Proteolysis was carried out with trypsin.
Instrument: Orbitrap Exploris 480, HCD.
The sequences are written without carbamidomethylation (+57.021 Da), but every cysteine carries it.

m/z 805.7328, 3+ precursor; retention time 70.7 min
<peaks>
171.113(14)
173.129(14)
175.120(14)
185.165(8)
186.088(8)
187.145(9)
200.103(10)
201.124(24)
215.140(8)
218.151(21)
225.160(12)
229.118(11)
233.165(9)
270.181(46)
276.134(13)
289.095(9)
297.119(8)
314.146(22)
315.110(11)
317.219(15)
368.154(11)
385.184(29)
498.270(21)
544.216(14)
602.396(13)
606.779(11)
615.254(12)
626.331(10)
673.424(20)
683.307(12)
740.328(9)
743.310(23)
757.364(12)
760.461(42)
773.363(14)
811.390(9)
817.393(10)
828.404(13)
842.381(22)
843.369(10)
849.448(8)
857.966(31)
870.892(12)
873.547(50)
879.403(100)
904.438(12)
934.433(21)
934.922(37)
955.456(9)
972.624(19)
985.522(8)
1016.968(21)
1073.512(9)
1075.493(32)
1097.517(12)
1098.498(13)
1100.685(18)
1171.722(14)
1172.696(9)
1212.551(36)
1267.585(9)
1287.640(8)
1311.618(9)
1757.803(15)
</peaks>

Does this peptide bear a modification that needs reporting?
No modification to report.

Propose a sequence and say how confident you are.
LGVLFQPDSFVHGNSGAGNNWAK, probability 0.99

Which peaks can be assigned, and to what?
| m/z | ion |
|---|---|
| 171.113 | b2 |
| 186.088 | internal GAG |
| 201.124 | y2-NH3 |
| 218.151 | y2 |
| 270.181 | b3 |
| 276.134 | internal FQ |
| 606.779 | y12²⁺ |
| 773.363 | y15²⁺ |
| 817.393 | y8 |
| 870.892 | y17-NH3²⁺ |
| 879.403 | y17²⁺ |
| 934.433 | y18-H2O²⁺ |
| 934.922 | y18-NH3²⁺ |
| 1016.968 | y19²⁺ |
| 1073.512 | y20²⁺ |
| 1075.493 | y11 |
| 1212.551 | y12 |
| 1311.618 | y13 |
| 1757.803 | y17 |

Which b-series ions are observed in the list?
b2 and b3.

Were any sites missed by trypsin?
There are none.

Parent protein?
Tubulin beta-1 chain (Tubb1, A2AQ07), residues 81 to 103.

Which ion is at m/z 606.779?
Ion y12²⁺ is the peak at m/z 606.779: the last 12 residues (HGNSGAGNNWAK), charge 2+.